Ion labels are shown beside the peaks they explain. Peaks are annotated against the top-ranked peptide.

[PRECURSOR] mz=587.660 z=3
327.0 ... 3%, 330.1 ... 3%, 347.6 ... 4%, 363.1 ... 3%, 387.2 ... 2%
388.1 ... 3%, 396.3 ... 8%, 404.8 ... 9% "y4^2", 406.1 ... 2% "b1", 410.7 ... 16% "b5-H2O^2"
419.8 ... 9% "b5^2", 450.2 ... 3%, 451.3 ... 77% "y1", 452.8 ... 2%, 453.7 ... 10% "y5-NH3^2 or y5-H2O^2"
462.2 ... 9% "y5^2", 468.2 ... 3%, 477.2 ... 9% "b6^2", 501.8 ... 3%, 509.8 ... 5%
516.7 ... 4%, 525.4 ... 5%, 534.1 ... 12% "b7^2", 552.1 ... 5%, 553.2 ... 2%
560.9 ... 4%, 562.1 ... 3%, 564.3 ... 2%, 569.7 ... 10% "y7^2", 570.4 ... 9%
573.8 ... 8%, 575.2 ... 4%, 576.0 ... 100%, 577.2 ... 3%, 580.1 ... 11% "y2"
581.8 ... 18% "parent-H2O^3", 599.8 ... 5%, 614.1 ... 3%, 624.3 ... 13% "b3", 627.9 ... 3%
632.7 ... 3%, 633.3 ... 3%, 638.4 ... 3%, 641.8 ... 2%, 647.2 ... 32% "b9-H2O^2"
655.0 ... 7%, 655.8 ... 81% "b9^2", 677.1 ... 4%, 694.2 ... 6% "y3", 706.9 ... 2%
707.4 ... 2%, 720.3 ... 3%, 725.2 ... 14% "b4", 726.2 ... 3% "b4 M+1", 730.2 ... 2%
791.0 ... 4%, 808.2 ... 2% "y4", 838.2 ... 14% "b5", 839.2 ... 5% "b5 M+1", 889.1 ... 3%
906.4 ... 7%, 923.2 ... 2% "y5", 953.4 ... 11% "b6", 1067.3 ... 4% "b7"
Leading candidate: [+304.2071]-TFATLDNNEK[+304.2071]
Confidence: near certain, 99%
Alternatives: none close

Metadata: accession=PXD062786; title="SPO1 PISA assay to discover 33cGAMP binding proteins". The sample was obtained from Bacillus phage SPO1. Experimental condition: material: phage-infected cell lysate; extract: soluble protein after heat treatment (PISA); multiplexed conditions: buffer control, 3′3′-cGAMP 200 µM, 3′3′-cGG 200 µM; heat gradient 48–58 °C. Proteolysis: trypsin. Setup: Orbitrap Eclipse, CID. Fragment m/z values are accurate only to about 0.5.